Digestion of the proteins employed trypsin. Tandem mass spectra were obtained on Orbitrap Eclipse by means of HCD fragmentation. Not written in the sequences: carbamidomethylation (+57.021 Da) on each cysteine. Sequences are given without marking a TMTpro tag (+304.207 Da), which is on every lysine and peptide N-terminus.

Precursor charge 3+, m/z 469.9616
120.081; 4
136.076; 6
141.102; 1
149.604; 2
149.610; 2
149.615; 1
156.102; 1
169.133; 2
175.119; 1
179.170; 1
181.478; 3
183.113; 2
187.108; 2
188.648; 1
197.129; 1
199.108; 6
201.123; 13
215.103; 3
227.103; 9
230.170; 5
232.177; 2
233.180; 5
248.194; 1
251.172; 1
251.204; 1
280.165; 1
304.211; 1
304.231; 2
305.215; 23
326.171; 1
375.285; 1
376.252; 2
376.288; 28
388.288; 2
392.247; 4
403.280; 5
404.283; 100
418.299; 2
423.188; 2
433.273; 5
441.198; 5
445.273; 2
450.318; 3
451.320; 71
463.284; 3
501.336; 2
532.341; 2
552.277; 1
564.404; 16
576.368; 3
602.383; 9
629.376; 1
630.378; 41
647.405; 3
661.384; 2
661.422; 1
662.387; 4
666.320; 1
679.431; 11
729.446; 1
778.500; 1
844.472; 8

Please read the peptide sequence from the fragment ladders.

The precursor sits at m/z 469.9616 with charge 3+, so the neutral mass is 1406.863 Da.

y ladder (C-terminus first), start = water + proton (19.018):
y1 451.320: +432.302 = K(+304.21)
y2 564.404: +113.084 = L/I
y3 679.431: +115.027 = D
y4 778.500: +99.069 = V
From the end of the y ladder to the whole peptide (MH+): 629.37 = unidentified residues

Reading from the N-terminal end, the b series starts at a proton (1.007):
b1 404.283: +403.276 = V with the terminal +304.21
b2 501.336: +97.053 = P
b3 630.378: +129.042 = E
b4 729.446: +99.068 = V
b5 844.472: +115.026 = D
MH+ - H2O - last b ion: 545.39 = tentatively K(+304.21) + L/I, order unknown

So the match is VPEVDIK, and its mass works out to 1406.863 Da. These steps cannot tell L from I.

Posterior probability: 0.99
Annotation: internal VD-CO = 187.11, internal PE-CO = 199.11, internal VD = 215.10, internal PE = 227.10, intact tag = 305.22, internal PEV = 326.17, a(1) = 376.29, b(1) = 404.28, internal PEVD = 441.20, y(5)-H2O++ = 445.27, y(1) = 451.32, b(2) = 501.34, y(2) = 564.40, a(3) = 602.38, b(3) = 630.38, y(3)-H2O = 661.42, y(3) = 679.43, b(4) = 729.45, y(4) = 778.50, b(5) = 844.47